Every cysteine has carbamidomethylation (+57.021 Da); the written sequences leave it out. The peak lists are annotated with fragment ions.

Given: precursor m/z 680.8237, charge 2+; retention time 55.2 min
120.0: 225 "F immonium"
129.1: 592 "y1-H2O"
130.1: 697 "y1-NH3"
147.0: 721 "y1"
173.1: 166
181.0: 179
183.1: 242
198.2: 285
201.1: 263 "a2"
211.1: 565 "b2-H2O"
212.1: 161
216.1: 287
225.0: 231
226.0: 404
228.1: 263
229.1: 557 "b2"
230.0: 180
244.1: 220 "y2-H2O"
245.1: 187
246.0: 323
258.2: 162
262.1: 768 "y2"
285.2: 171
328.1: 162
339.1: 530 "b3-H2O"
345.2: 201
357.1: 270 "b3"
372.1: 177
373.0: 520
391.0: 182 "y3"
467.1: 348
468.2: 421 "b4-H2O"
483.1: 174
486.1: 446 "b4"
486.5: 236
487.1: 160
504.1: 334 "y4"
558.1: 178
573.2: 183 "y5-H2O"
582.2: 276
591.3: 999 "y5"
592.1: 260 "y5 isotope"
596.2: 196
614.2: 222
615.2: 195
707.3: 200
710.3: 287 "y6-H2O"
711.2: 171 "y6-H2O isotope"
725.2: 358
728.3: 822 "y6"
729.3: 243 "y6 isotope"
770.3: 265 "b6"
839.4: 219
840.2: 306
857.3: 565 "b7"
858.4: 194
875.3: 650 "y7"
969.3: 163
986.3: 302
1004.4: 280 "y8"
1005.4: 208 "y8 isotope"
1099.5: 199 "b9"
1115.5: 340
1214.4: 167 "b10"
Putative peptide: [+27.9949]-LSQEFHSLEDK
Confidence in the match: highly likely
Modifications: formylation on the N-terminus; Calculated mass: 1359.6307 Da; Share of listed intensity explained: 59%; Bond coverage: 9 of 10; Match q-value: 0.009; Measured neutral mass: 1359.633 Da

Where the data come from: Digestion: trypsin. The data were collected using HCD fragmentation. Low-resolution MS/MS; allow 0.5 m/z on fragment masses.